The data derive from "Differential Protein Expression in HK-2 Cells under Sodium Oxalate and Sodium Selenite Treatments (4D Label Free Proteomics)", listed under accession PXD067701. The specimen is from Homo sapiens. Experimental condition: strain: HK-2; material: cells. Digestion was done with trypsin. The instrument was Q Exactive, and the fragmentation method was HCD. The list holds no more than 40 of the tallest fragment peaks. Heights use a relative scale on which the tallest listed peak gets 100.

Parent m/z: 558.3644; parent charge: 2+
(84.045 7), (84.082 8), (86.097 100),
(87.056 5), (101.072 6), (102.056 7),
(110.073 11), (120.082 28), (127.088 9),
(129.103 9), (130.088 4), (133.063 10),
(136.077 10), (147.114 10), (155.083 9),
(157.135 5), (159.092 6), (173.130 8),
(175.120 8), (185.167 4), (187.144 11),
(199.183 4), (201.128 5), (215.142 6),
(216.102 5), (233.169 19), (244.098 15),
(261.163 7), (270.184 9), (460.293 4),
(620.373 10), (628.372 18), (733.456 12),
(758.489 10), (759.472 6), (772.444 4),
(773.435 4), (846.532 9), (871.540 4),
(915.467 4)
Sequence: VGILITTIASK [favoured, 70%]; or something unlisted [outside chance, 30%]
Peak assignments:
immonium K-NH3	84.082
immonium L/I	86.097
a(2)	129.103
y(1)-NH3	130.088
y(1)	147.114
b(3)	270.184
y(6)	620.373
y(7)	733.456
y(8)	846.532